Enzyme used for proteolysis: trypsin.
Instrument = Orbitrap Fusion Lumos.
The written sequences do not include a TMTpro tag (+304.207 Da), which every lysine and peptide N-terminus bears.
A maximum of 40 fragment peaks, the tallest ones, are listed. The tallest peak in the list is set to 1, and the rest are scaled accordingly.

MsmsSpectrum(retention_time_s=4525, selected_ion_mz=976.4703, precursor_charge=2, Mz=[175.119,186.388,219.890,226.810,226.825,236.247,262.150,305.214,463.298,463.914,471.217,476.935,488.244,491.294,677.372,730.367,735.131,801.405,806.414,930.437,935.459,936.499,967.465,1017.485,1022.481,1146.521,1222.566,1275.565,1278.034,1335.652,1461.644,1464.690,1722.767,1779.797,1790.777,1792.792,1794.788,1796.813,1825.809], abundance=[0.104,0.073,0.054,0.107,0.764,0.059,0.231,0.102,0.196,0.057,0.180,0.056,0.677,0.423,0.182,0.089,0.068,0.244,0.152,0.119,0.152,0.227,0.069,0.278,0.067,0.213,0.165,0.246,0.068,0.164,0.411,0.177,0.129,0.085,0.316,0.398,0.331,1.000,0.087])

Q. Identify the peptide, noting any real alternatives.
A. WWEESEALEPESR
Estimated probability: 0.99

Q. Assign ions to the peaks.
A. 175.119 -> y1; 262.150 -> y2; 305.214 -> cleaved tag; 463.298 -> a1; 471.217 -> y4-NH3; 488.244 -> y4; 491.294 -> b1; 677.372 -> b2; 730.367 -> y6; 801.405 -> y7; 806.414 -> b3; 930.437 -> y8; 935.459 -> b4; 967.465 -> p-H2O 2+; 1017.485 -> y9; 1022.481 -> b5; 1146.521 -> y10; 1222.566 -> b7; 1275.565 -> y11; 1335.652 -> b8; 1461.644 -> y12; 1464.690 -> b9

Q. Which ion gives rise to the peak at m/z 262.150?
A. Peak at m/z 262.150, assigned y2: the last 2 residues (SR), charge 1+.